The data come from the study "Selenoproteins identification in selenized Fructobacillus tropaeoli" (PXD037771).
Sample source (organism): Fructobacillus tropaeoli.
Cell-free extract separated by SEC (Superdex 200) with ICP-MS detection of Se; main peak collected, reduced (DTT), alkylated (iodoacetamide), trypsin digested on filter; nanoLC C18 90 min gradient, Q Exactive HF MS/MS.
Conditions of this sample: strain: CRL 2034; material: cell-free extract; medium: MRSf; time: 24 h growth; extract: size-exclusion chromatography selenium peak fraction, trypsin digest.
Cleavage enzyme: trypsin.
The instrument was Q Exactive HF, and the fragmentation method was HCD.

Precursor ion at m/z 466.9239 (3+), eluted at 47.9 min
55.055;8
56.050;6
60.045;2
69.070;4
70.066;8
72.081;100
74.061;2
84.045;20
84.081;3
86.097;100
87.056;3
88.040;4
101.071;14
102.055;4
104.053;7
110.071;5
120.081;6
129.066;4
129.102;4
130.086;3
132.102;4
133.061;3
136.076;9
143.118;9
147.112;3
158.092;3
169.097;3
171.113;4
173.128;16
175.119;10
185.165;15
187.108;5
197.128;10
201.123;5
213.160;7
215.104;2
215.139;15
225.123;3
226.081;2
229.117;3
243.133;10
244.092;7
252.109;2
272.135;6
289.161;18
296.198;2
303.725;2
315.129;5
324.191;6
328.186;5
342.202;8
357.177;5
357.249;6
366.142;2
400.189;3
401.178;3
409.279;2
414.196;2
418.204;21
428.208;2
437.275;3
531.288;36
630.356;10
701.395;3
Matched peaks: [(175.119, "y(1)"), (289.161, "y(2)"), (418.204, "y(3)"), (531.288, "y(4)"), (630.356, "y(5)"), (701.395, "y(6)"), (243.133, "b(2)"), (342.202, "b(3)"), (158.092, "y(1)-NH3"), (272.135, "y(2)-NH3"), (400.189, "y(3)-H2O"), (401.178, "y(3)-NH3"), (225.123, "b(2)-H2O"), (324.191, "b(3)-H2O"), (437.275, "b(4)-H2O"), (102.055, "a(1)"), (215.139, "a(2)"), (143.118, "internal-AV-CO"), (171.113, "internal-AV"), (185.165, "internal-IV-CO"), (201.123, "internal-ID-CO"), (213.160, "internal-IV"), (229.117, "internal-ID"), (244.092, "internal-DQ"), (315.129, "internal-DQA"), (328.186, "internal-VID"), (357.177, "internal-IDQ"), (414.196, "internal-DQAV"), (72.081, "immonium V"), (84.045, "immonium E-H2O"), (86.097, "immonium L/I"), (87.056, "immonium N"), (88.040, "immonium D"), (101.071, "immonium Q")]
Peptide matches:
* EIVIDQAVIENR [firm]
Monoisotopic mass: 1397.7514 Da | Precursor mass error: -1.1 ppm | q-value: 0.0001 | Observed mass: 1397.750 Da | Order not fixed by the main ion series: E1-I2, I4-Q6